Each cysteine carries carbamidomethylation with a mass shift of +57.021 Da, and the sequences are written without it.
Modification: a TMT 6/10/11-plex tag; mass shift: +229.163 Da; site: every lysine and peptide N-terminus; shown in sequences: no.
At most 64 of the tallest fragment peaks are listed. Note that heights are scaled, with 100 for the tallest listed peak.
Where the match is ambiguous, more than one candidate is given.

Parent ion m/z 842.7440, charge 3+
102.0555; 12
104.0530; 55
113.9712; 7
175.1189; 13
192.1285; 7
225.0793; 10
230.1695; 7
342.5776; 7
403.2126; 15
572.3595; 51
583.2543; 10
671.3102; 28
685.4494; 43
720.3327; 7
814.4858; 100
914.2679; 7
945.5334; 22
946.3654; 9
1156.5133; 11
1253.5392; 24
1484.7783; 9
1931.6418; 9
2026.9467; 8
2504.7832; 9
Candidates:
1) GITAIEMAEGAPPLCDMHPMR (confidence 99%)
Mods: only the fixed ones | Calculated monoisotopic mass: 2525.2102 Da | Error: -0.0 ppm | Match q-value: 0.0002 | Specificity: one end was not made by the enzyme | Residues whose order the peaks leave open: G1-A4, A8-A11, P13-L14, C15-D16, M17-H18, P19-M20
What each peak is:
102.0555; 12 = immonium E
104.0530; 55 = immonium M
113.9712; 7 = none
175.1189; 13 = y1
192.1285; 7 = none
225.0793; 10 = none
230.1695; 7 = intact tag
342.5776; 7 = none
403.2126; 15 = y3
572.3595; 51 = b4
583.2543; 10 = int. PPLCD
671.3102; 28 = y5
685.4494; 43 = b5
720.3327; 7 = none
814.4858; 100 = b6
914.2679; 7 = none
945.5334; 22 = b7
946.3654; 9 = y7
1156.5133; 11 = y9
1253.5392; 24 = y10
1484.7783; 9 = none
1931.6418; 9 = none
2026.9467; 8 = none
2504.7832; 9 = none

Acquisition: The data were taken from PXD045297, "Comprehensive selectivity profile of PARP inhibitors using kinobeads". Origin (species): Homo sapiens. Recorded for this sample: material: lysate mix of HEK293, K-562, HepG2 cells and placenta; method: kinobeads pull-down, TMT labelled. Enzymatic digestion was performed using trypsin.